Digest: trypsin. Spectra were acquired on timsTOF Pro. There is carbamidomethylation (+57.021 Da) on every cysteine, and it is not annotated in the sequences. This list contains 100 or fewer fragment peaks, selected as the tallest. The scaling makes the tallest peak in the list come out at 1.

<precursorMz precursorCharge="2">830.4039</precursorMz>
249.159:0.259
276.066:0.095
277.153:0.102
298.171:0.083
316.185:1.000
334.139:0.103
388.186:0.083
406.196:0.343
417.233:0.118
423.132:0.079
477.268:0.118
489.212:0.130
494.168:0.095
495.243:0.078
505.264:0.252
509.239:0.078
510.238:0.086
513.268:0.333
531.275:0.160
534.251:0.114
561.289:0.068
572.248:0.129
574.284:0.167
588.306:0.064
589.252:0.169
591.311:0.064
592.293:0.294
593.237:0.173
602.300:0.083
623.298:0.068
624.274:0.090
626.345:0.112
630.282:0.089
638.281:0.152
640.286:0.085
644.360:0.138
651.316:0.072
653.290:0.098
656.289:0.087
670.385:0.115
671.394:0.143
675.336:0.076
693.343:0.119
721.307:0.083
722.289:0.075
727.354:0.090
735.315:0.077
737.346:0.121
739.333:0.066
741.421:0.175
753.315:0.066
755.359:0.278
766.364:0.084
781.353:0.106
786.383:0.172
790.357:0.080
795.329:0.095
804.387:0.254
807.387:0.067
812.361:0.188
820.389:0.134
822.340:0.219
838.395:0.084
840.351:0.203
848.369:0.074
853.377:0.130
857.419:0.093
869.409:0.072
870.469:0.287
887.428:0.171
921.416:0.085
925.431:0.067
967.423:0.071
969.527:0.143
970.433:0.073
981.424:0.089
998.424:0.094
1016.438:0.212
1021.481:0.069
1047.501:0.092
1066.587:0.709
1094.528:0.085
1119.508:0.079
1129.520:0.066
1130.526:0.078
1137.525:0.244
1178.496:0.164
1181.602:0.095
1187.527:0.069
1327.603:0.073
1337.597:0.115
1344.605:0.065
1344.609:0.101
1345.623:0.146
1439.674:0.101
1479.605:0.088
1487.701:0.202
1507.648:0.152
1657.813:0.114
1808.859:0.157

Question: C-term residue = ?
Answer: V = valine.

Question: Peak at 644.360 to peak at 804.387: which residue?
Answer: The spacing of 160.027 matches cysteine (C) with carbamidomethylation, whose residue mass is 160.031.

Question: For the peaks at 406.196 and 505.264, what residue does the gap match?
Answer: Observed difference: 99.068. Matching residue: valine (V). Residue mass: 99.068.

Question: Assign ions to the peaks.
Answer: 316.185 is y3 +PTV; 417.233 is y4 +T; 531.275 is y6 +GG; 644.360 is y7 +L; 804.387 is y8 +C; 277.153 is b2 +YL; 406.196 is b3 +E; 505.264 is b4 +V; 592.293 is b5 +S; 755.359 is b6 +Y; 1016.438 is b8 +TC; 1129.520 is b9 +L; 1344.609 is b12 +GGT; 298.171 is y3-H2O; 513.268 is y6-H2O; 626.345 is y7-H2O; 786.383 is y8-H2O; 887.428 is y9-H2O; 1137.525 is y11-H2O; 388.186 is b3-H2O; 574.284 is b5-H2O; 737.346 is b6-H2O; 838.395 is b7-H2O; 998.424 is b8-H2O; 249.159 is a2; 477.268 is a4; 1130.526 is b9 M+1; 1345.623 is b12 M+1

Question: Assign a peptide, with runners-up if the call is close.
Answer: YLEVSYTCLGGTPTV, 99%

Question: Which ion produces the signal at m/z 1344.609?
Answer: What appears at m/z 1344.609 is b12, namely the first 12 residues (YLEVSYTCLGGT), charge 1+.

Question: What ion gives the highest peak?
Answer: Assignment for m/z 316.185: y3, i.e. the last 3 residues (PTV), charge 1+.

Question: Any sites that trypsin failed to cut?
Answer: None present.